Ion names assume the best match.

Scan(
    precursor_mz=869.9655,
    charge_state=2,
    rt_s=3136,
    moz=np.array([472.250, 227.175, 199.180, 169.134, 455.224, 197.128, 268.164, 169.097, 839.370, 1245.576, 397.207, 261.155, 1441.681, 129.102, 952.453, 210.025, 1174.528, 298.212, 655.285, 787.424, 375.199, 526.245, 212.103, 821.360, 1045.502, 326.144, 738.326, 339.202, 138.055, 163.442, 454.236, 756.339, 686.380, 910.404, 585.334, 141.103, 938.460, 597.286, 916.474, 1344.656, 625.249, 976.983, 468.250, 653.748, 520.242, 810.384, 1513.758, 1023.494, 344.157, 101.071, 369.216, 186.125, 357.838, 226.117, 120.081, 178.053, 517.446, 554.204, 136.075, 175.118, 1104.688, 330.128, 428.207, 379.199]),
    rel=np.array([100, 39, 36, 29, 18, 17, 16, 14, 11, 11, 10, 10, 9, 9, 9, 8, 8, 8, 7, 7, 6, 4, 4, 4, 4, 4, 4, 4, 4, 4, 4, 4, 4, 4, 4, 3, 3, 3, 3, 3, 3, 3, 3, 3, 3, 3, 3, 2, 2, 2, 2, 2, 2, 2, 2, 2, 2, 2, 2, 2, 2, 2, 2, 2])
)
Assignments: y2 at 261.155 | y3 at 375.199 | y4 at 472.250 | y5 at 585.334 | y6 at 686.380 | y7 at 787.424 | y8 at 916.474 | y9 at 1045.502 | y11 at 1245.576 | y12 at 1344.656 | b2 at 227.175 | b3 at 298.212 | y1-18 at 129.102 | y4-17 at 455.224 | a2 at 199.180 | internal-AP-28 at 141.103 | internal-AP at 169.097 | internal-PV-28 at 169.134 | internal-PV at 197.128 | internal-PN at 212.103 | internal-APV at 268.164 | internal-PNN at 326.144 | internal-AEE at 330.128 | internal-APVA at 339.202 | internal-PVAE at 397.207 | internal-PVAEE at 526.245
Candidate peptides:
1. LIAPVAEEETTIPNNK | 0.99
Mods: none
Molecular formula: C76H127N19O27
Monoisotopic mass: 1737.9149 Da
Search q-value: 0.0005
Neutral mass: 1737.916 Da
Order not fixed by the main ion series: A6-E7, N15-K16

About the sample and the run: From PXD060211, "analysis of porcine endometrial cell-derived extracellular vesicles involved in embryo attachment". The sample analysed here came from Sus scrofa domesticus. The study asks how hormone treatment of primary porcine endometrial cells changes the protein cargo of their secreted extracellular vesicles and their effect on embryo attachment. Vesicles from untreated cells and from cells treated with diestrus-like estradiol plus progesterone were compared by proteomics, with three biological replicates per group. The proteins underwent trypsin digestion. Spectrometer: Q Exactive.